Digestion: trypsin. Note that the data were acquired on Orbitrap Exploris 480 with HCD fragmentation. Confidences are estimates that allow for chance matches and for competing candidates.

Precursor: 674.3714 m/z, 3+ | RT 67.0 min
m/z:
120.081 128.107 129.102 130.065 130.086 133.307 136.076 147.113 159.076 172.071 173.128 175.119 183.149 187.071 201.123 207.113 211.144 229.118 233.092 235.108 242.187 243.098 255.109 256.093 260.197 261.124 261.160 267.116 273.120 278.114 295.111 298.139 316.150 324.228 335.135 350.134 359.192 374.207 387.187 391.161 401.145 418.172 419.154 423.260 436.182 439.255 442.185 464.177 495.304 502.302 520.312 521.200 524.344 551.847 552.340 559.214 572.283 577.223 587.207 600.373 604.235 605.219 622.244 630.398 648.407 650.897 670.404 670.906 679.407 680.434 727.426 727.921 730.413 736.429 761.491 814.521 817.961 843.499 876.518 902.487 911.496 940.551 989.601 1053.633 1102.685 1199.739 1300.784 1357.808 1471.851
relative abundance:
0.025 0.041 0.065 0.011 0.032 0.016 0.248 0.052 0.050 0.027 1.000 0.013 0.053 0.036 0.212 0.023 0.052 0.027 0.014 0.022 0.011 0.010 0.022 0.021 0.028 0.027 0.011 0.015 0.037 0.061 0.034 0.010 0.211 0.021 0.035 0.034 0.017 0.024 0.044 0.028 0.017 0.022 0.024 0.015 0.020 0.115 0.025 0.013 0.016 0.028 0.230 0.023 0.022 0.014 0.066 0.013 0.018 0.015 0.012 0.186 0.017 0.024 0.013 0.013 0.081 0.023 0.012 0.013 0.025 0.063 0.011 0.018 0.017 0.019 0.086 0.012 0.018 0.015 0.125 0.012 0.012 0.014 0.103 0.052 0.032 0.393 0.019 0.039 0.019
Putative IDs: {"SIDAYNGTPLLDIKPYIK": "99%"}
Calculated monoisotopic mass: 2020.0881 Da | Mass error: +2.1 ppm | Explained intensity: 87% | Cleavages seen: 16 of 17 | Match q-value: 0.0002 | Peptide ends: one end was not made by the enzyme | Residues whose order the peaks leave open: S1-I2
Labelled peaks:
mz,ion
129.102,y1-18
130.086,y1-17
136.076,Y immonium
147.113,y1
159.076,int. GT
172.071,int. NG
173.128,a2
183.149,int. PL-28
187.071,int. DA
201.123,b2
207.113,int. AY-28
211.144,int. PL
229.118,int. ID
235.108,int. AY
242.187,y2-18
255.109,int. NGT-18
260.197,y2
261.124,int. PY
273.120,int. NGT
278.114,int. YN
298.139,b3-18
316.150,b3
324.228,int. PLL
335.135,int. YNG
350.134,int. DAY
359.192,a4
374.207,int. PYI
387.187,b4
423.260,y3
436.182,int. YNGT
439.255,int. PLLD
464.177,int. DAYN
495.304,y8^2
502.302,y4-18
520.312,y4
551.847,y9^2
552.340,int. PLLDI
600.373,y10^2
648.407,y5
650.897,y11^2
670.404,y12-18^2
670.906,y12-18^2+i
679.407,y12^2
680.434,int. PLLDIK
727.426,y13-18^2
727.921,y13-17^2
736.429,y13^2
761.491,y6
817.961,y14^2
876.518,y7
902.487,y16-17^2
989.601,y8
1102.685,y9
1199.739,y10
1300.784,y11
1357.808,y12
1471.851,y13